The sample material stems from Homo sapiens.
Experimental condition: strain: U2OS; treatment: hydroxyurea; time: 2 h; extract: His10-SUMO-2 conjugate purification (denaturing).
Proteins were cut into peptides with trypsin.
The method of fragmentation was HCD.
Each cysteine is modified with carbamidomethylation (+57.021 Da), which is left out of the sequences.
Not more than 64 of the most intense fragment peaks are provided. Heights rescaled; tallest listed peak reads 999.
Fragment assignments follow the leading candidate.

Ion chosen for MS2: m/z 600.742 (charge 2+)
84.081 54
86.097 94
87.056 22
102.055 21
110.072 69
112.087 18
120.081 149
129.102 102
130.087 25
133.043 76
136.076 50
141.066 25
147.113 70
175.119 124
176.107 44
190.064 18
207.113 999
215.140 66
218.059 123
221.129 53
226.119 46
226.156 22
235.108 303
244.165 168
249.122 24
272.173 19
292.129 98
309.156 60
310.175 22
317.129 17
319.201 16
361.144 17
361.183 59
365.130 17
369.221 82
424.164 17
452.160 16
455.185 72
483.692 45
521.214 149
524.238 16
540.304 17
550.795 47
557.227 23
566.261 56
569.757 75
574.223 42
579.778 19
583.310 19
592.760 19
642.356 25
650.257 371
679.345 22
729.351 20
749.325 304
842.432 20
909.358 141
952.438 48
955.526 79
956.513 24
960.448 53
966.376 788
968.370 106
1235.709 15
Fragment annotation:
ion	m/z
imm. E	102.055
imm. R-NH3	112.087
imm. F	120.081
imm. C(cam)	133.043
y1	175.119
int GC-CO	190.064
a2	207.113
int GC	218.059
b2	235.108
b3	292.129
int GCV	317.129
y3	361.183
int FGC	365.130
a4	424.164
b4	452.160
y7 2+	455.185
y8 2+	483.692
y4	521.214
y9 2+	557.227
y5	650.257
y6	749.325
y7	909.358
y8	966.376
Likeliest peptide: SFGCVECGER - 0.99
Elemental formula: C47H73N15O18S2 | Calculated mass: 1199.4699 Da | Intensity explained: 68% | Backbone bonds with an ion: 8 of 9 | From protein: Myeloid zinc finger 1 (MZF1, P28698) | Location: 512-521 | Neutral mass: 1199.469 Da | Order not shown by the fragments: G8-E9